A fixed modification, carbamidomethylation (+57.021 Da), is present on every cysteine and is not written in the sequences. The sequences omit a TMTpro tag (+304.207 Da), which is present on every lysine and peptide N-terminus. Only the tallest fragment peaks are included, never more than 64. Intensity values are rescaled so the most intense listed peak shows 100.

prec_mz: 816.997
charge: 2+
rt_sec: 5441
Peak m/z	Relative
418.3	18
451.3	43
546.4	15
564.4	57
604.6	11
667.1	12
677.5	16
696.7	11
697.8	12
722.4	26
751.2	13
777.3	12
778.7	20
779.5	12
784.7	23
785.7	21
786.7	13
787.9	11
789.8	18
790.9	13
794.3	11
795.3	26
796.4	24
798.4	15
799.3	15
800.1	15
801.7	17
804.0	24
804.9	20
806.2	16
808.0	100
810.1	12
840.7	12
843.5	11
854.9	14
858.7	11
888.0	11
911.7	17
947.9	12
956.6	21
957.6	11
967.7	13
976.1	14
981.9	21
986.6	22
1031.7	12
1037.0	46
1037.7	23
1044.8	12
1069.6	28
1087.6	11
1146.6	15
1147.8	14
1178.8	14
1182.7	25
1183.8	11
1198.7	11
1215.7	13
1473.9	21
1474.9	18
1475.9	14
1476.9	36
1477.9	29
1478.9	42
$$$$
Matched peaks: 418.3 is b1, 451.3 is y1, 546.4 is b2, 564.4 is y2, 677.5 is y3, 808.0 is p-H2O^2, 956.6 is b6, 957.6 is b6 13C, 986.6 is y6, 1069.6 is b7, 1087.6 is y7, 1182.7 is b8, 1183.8 is b8 13C, 1198.7 is y8-NH3, 1215.7 is y8
Top candidate: LQTGDHILK (prob. 0.98)
Modified residues: only the fixed ones
Formula: C61[13C]14H127N15[15N]4O20
Theoretical neutral mass: 1631.9856 Da
Bond coverage: 6 of 8
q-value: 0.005
Neutral mass: 1631.979 Da

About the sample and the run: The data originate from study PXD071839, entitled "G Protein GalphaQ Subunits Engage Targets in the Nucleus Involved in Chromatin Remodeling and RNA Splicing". Taxon: Homo sapiens. Conditions of this sample: strain: HEK293A; material: cells; extract: streptavidin pulldown of biotinylated proteins; multiplexed conditions: Galphaq(Q209L)-TurboID, Galphaq(wild type)-TurboID, TurboID-CaaX control. The protein sample was treated with trypsin for digestion. Spectra from Orbitrap Fusion, fragmentation method CID. Fragment tolerance: 0.5 m/z.